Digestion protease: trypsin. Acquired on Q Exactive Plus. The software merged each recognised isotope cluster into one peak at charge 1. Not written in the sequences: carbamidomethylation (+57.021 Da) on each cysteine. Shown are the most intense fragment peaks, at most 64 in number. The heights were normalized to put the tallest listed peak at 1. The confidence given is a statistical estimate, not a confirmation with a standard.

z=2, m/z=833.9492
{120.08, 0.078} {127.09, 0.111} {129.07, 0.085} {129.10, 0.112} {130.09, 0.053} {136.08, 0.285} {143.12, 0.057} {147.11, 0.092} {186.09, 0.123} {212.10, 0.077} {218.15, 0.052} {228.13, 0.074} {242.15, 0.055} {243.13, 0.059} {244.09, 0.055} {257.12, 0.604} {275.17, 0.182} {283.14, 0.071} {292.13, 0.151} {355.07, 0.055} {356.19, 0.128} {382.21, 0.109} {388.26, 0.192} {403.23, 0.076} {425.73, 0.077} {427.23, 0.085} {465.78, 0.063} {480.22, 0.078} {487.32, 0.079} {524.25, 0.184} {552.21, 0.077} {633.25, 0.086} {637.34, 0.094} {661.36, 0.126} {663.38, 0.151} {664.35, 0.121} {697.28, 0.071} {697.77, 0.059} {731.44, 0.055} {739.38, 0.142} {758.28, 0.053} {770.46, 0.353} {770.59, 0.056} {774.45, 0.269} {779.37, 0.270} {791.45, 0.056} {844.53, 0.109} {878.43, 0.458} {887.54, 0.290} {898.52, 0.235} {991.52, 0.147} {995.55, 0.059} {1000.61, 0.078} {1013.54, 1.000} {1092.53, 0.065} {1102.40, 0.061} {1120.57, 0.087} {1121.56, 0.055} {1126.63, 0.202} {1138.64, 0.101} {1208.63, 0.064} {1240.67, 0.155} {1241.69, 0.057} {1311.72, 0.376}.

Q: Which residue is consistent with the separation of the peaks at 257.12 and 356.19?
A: The interval measures 99.07 and matches valine (V), residue mass 99.07.

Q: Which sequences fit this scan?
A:
1. AGQVANIN(deam)GAPWVIQK [confident]

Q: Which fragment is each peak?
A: {"129.07": "b2", "129.10": "y1-H2O", "130.09": "y1-NH3", "147.11": "y1", "186.09": "int GQ", "228.13": "int QV", "242.15": "int IQ", "244.09": "int N(deam)GA", "257.12": "b3", "275.17": "y2", "356.19": "b4", "388.26": "y3", "427.23": "b5", "487.32": "y4", "524.25": "b6-NH3", "637.34": "b7-NH3", "770.46": "y6", "898.52": "y8", "1013.54": "y9", "1126.63": "y10", "1240.67": "y11", "1311.72": "y12"}